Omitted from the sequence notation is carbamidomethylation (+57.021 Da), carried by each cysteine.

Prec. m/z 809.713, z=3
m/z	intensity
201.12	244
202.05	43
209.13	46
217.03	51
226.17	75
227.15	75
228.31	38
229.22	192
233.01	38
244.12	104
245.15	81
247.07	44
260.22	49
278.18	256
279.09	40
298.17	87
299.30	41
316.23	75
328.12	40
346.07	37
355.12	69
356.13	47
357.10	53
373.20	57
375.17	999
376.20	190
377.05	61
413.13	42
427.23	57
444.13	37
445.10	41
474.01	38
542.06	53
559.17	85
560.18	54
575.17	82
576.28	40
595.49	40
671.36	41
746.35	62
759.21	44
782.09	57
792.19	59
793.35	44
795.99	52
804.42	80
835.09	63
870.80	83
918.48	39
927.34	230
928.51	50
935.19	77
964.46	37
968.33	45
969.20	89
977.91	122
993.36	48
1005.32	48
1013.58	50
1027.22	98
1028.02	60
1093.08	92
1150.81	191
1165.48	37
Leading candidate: KDEADEAATSAMRDVFDTVPMK
Match probability: 99%
Monoisotopic mass: 2426.1094 Da
Intensity explained: 50%
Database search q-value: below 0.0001
Protein's organism: Bacillus subtilis
Measured neutral mass: 2426.117 Da
Ion assignments: 278.18 = y2 +MK | 375.17 = y3 +P | 575.17 = y5 +TV | 835.09 = y15 2+ | 870.80 = y16 2+ +A | 244.12 = b2 +KD | 373.20 = b3 +E | 444.13 = b4 +A | 559.17 = b5 +D | 759.21 = b7 +EA | 746.35 = b14 2+ | 795.99 = b15 2+ +V | 927.34 = b17 2+ +FD | 977.91 = b18 2+ +T | 1027.22 = b19 2+ +V | 226.17 = b2-H2O | 355.12 = b3-H2O | 427.23 = b4-NH3 | 376.20 = y3 M+1 | 576.28 = y5 M+1

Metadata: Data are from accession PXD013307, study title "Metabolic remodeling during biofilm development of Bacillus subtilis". Sample origin: Bacillus subtilis subsp. subtilis NCIB 3610 = ATCC 6051 = DSM 10. Experimental condition: strain: NCIB 3610; material: pellicle biofilm cells; time: 32 h. The digestion used trypsin. Method used for fragmentation: HCD. Fragment tolerance: 0.5 m/z.